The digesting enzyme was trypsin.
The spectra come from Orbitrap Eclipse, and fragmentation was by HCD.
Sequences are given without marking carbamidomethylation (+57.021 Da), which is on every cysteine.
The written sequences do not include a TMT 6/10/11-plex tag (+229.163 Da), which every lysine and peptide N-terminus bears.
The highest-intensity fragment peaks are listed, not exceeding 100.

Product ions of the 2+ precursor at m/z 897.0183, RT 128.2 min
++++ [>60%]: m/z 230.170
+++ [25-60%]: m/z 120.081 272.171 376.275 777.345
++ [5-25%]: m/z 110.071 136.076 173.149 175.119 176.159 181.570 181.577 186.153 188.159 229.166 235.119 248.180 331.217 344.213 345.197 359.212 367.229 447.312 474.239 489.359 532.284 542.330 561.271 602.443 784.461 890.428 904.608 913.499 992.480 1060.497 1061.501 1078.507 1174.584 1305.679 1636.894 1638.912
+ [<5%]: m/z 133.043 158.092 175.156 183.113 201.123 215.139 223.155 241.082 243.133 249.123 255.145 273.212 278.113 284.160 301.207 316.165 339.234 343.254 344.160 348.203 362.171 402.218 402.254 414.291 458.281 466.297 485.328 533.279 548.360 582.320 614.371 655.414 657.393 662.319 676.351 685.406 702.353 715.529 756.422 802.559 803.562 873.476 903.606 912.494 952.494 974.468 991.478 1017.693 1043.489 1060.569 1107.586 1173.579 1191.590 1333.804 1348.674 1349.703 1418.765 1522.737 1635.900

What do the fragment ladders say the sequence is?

The precursor is at m/z 897.0183, its charge is 2+, and its neutral mass is 1792.022 Da.

y series, C-terminal residue first, counted from water plus a proton (19.018):
y1 376.275: +357.257 = K(+229.16)
y2 489.359: +113.084 = L/I
y3 602.443: +113.084 = L/I
y4 715.529: +113.086 = L/I
y5 802.559: +87.030 = S
y6 903.606: +101.047 = T
Last y ion to whole peptide (MH+): 889.42 = a gap of unknown composition

Starting from a proton (1.007), the b series reads from the N-terminus:
b1 359.212: +358.205 = E with the terminal +229.16
b2 474.239: +115.027 = D
b3 561.271: +87.032 = S
b4 662.319: +101.048 = T
b5 777.345: +115.026 = D
b6 890.428: +113.083 = L/I
b7 991.478: +101.050 = T
b8 1078.507: +87.029 = S
b9 1191.590: +113.083 = L/I
Last b ion to whole peptide (MH+, less water): 583.43 = a gap of unknown composition

We match the spectrum to EDSTDITSILLK, calculated mass 1792.024 Da. Caveat: nothing in these steps tells L from I.

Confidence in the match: firm, 99%
Peak labels: y1 at 376.28, y2 at 489.36, y3 at 602.44, y4 at 715.53, y5 at 802.56, y6 at 903.61, b1 at 359.21, b2 at 474.24, b3 at 561.27, b4 at 662.32, b5 at 777.35, b6 at 890.43, b7 at 991.48, b8 at 1078.51, b9 at 1191.59, b8-H2O at 1060.50, b9-H2O at 1173.58, a1 at 331.22, a3 at 533.28, cleaved tag at 230.17, y5 isotope at 803.56